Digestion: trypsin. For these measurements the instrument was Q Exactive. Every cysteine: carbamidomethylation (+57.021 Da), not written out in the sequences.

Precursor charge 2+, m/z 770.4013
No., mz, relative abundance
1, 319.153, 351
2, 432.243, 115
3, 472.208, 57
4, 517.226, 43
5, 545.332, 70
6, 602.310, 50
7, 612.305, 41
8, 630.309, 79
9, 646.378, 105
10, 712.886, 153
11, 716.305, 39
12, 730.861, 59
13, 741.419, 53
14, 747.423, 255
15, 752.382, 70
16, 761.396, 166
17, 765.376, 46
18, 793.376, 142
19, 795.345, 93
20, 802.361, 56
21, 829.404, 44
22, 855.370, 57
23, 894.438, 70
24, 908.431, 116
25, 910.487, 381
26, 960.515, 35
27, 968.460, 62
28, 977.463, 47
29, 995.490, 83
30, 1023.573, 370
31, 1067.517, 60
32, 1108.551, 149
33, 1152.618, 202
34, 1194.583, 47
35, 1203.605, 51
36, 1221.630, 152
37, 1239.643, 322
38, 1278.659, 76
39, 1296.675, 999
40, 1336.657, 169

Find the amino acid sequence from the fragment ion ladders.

The precursor sits at m/z 770.4013 with charge 2+, so the neutral mass is 1538.788 Da.

y ladder (C-terminus first), start = water + proton (19.018):
y? 432.243: +413.225 = residues left unassigned
y? 545.332: +113.089 = L/I
y? 646.378: +101.046 = T
y? 747.423: +101.045 = T
y? 910.487: +163.064 = Y
y? 1023.573: +113.086 = L/I
y? 1152.618: +129.045 = E
y? 1239.643: +87.025 = S
y? 1296.675: +57.032 = G
Last y -> MH+ (whole peptide): 243.12 = a gap consistent with D + K, or G + W, or R + S

Stepping through the b ions from the N-terminus, beginning from a proton (1.007):
b? 517.226: +516.219 = residues left unassigned
b? 630.309: +113.083 = L/I
b? 793.376: +163.067 = Y
b? 894.438: +101.062 = T
b? 1108.551: +214.113 = a gap consistent with D + V, or L/I + T
b? 1221.630: +113.079 = L/I
b? 1336.657: +115.027 = D
What remains between the final b ion and the whole peptide (MH+, less water)? 185.13 = a gap consistent with G + K

What the steps support is {243.12}GSELYTTLLD{185.13}; they leave the rest open. Leu and Ile weigh the same, so both are written L.

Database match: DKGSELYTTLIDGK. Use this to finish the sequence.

243.12 Da is DK, whose residues add up to 243.122.
185.13 Da is GK, whose residues add up to 185.116.
Peptide mass: 1538.783 Da (calculated).

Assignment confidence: confident, 99%
Ion assignments: 432.243 y4, 545.332 y5, 646.378 y6, 747.423 y7, 910.487 y8, 1023.573 y9, 1152.618 y10, 1239.643 y11, 1296.675 y12, 712.886 y13^2, 517.226 b5, 630.309 b6, 793.376 b7, 894.438 b8, 1108.551 b10, 1221.630 b11, 1336.657 b12, 1278.659 y12-H2O, 612.305 b6-H2O, 977.463 b9-H2O, 1203.605 b11-H2O, 602.310 b11-H2O^2, 765.376 a7, 761.396 precursor-H2O^2